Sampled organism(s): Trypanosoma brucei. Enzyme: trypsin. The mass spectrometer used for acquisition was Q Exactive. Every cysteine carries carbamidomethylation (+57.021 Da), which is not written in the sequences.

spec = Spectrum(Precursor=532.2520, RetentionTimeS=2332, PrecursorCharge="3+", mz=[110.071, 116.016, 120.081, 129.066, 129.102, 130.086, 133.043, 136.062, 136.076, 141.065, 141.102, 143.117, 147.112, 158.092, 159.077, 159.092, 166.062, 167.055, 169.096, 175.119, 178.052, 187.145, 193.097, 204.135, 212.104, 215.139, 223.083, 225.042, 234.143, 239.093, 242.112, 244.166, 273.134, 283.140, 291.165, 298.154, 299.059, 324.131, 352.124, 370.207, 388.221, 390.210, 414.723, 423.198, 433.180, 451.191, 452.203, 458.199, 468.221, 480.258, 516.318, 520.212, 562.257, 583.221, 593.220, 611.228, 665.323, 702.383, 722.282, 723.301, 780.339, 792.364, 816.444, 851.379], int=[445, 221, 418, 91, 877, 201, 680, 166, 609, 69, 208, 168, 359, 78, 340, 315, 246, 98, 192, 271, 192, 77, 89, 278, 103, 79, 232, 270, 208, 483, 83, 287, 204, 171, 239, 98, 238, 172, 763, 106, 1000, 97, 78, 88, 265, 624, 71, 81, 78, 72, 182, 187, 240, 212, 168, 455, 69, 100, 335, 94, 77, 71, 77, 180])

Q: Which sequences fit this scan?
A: [+27.9949]-HGEVCPANWKPGSK, strong, 90%

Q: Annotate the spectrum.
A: 388.221 = y4, 129.102 = y1-H2O, 352.124 = b3, 133.043 = imm C(cam), 451.191 = b4, 611.228 = b5, 110.071 = imm H, 147.112 = y1, 159.092 = imm W, 433.180 = b4-H2O, 166.062 = b1, 291.165 = y3, 223.083 = b2, 234.143 = y2, 141.102 = int. PA-CO, 130.086 = y1-NH3, 169.096 = int. PA, 516.318 = y5, 324.131 = a3, 283.140 = int. PAN, 593.220 = b5-H2O, 370.207 = y4-H2O, 702.383 = y6, 423.198 = a4, 242.112 = int. PGS, 816.444 = y7

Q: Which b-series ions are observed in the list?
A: b1, b2, b3, b4 and b5.

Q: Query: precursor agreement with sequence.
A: The calculated m/z comes out at 532.2525, for an error of -1.0 ppm.

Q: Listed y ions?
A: y1, y2, y3, y4, y5, y6 and y7.

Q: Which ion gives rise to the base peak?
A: m/z 388.221 = y4; the last 4 residues (PGSK), charge 1+.